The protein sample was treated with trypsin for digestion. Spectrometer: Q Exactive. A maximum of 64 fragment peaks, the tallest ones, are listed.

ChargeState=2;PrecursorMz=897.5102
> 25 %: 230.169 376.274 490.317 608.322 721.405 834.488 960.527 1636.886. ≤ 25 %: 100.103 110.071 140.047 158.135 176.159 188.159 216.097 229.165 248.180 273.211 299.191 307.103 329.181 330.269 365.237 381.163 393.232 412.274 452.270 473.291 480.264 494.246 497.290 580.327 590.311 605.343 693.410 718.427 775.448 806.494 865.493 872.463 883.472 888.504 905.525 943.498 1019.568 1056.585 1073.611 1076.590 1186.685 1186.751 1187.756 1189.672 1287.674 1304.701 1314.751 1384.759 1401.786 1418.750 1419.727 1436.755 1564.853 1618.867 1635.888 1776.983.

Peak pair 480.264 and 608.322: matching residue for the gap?
gap=128.058; residue=glutamine (Q); residue mass=128.059

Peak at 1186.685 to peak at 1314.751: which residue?
Gap of 128.066 observed, consistent with residue mass 128.059 for glutamine (Q).

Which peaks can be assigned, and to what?
mz,ion
230.169,tag ion
490.317,y2
608.322,b3
721.405,b4
834.488,b5
960.527,y7
376.274,y1
393.232,b1
1073.611,y8
1304.701,b10
905.525,b6
480.264,b2
775.448,y5
365.237,a1
605.343,y3
693.410,a4
1401.786,y11
1019.568,b7
580.327,a3
888.504,parent-H2O++
1186.685,y9
1076.590,b8
473.291,y2-NH3
590.311,b3-H2O
1189.672,b9
872.463,y6-NH3
718.427,y4
1314.751,y10
806.494,a5
1056.585,y8-NH3
943.498,y7-NH3
452.270,a2
216.097,int(SQ)
1384.759,y11-NH3
1287.674,b10-NH3
1418.750,b11
329.181,int(SQI)

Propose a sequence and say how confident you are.
1) [TMT6plex]-YSQILANGLDNK[TMT6plex] | 0.99